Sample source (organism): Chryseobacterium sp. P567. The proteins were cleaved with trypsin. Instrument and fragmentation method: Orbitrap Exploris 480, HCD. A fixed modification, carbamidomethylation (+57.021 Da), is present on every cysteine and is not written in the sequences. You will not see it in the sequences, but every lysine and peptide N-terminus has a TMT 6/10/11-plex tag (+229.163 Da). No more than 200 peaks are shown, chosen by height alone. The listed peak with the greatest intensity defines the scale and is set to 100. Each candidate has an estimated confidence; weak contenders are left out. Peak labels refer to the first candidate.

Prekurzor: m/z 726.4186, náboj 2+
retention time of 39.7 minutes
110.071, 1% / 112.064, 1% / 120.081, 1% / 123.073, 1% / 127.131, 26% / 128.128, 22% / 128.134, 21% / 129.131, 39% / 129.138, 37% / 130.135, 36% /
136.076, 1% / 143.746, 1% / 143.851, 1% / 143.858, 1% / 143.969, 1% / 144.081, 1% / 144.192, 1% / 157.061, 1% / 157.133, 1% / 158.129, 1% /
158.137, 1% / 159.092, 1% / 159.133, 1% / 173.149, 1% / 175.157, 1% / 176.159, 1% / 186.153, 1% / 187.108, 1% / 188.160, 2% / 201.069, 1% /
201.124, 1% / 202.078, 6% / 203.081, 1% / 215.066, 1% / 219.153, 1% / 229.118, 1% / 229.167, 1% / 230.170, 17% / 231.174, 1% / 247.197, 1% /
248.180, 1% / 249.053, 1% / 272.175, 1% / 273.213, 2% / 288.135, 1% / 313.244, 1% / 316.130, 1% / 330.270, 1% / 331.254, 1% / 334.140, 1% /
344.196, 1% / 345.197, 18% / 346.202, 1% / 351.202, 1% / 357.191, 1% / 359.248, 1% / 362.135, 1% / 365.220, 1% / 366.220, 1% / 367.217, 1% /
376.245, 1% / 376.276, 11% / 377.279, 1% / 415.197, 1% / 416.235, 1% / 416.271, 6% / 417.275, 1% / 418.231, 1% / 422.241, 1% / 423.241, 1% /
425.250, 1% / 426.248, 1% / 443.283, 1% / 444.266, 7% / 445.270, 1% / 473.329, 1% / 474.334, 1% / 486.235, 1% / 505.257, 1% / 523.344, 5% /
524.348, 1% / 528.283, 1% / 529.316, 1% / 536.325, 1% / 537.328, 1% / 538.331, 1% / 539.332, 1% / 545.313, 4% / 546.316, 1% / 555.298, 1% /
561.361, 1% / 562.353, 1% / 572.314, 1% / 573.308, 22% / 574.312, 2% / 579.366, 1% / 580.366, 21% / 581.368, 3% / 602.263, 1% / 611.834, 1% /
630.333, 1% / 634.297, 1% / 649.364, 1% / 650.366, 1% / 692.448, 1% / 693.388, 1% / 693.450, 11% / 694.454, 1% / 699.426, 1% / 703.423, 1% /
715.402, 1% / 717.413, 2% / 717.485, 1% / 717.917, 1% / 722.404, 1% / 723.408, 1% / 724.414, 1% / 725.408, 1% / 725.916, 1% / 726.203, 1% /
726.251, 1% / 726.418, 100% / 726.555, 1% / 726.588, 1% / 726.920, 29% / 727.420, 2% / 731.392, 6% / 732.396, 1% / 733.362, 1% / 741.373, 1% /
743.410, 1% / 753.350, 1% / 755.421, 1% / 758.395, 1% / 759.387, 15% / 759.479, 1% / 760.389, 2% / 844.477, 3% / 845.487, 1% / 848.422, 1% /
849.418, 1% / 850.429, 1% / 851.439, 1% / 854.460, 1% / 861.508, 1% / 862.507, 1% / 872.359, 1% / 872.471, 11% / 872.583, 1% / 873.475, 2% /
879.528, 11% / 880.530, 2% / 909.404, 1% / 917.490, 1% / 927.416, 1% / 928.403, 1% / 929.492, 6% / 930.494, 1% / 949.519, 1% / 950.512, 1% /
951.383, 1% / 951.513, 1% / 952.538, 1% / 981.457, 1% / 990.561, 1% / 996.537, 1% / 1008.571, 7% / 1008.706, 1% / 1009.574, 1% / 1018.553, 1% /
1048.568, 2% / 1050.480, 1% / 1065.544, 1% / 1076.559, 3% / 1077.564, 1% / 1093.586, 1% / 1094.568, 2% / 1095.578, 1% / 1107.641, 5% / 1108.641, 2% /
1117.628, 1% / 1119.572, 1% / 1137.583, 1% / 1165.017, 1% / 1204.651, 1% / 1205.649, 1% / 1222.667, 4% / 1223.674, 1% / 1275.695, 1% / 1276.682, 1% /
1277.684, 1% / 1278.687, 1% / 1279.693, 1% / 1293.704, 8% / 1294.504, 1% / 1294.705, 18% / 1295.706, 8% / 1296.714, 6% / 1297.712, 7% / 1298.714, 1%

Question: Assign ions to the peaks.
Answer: 376.276: y1 +K | 523.344: y2 +F | 580.366: y3 +G | 693.450: y4 +L | 879.528: y5 +W | 1008.571: y6 +E | 1107.641: y7 +V | 345.197: b1 +D | 444.266: b2 +V | 573.308: b3 +E | 759.387: b4 +W | 872.471: b5 +L | 929.492: b6 +G | 1076.559: b7 +F | 359.248: y1-NH3 | 562.353: y3-H2O | 862.507: y5-NH3 | 990.561: y6-H2O | 555.298: b3-H2O | 741.373: b4-H2O | 854.460: b5-H2O | 416.271: a2 | 545.313: a3 | 731.392: a4 | 844.477: a5 | 1048.568: a7 | 717.413: precursor-H2O++ | 726.418: precursor++ | 201.124: int. VE-CO | 229.118: int. VE | 288.135: int. EW-CO | 316.130: int. EW | 357.191: int. WLG | 415.197: int. VEW | 486.235: int. EWLG | 528.283: int. VEWL | 120.081: imm. F | 159.092: imm. W | 230.170: intact tag | 127.131: reporter ion | 128.128: reporter ion | 128.134: reporter ion | 129.131: reporter ion | 129.138: reporter ion | 130.135: reporter ion | 231.174: intact tag 13C | 346.202: b1 13C | 377.279: y1 13C | 417.275: a2 13C | 445.270: b2 13C | 524.348: y2 13C | 546.316: a3 13C | 574.312: b3 13C | 581.368: y3 13C | 694.454: y4 13C | 717.917: precursor-H2O++ 13C | 726.920: precursor++ 13C | 727.420: precursor++ 13C2 | 732.396: a4 13C | 760.389: b4 13C | 845.487: a5 13C | 873.475: b5 13C | 880.530: y5 13C | 930.494: b6 13C | 1009.574: y6 13C | 1077.564: b7 13C | 1108.641: y7 13C

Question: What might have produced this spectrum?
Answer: DVEWLGFK
Probability correct: 99%

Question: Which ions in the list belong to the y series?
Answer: y1, y2, y3, y4, y5, y6 and y7.

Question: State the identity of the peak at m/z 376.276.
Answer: Peak m/z 376.276 -> y1: the last residue (K), charge 1+.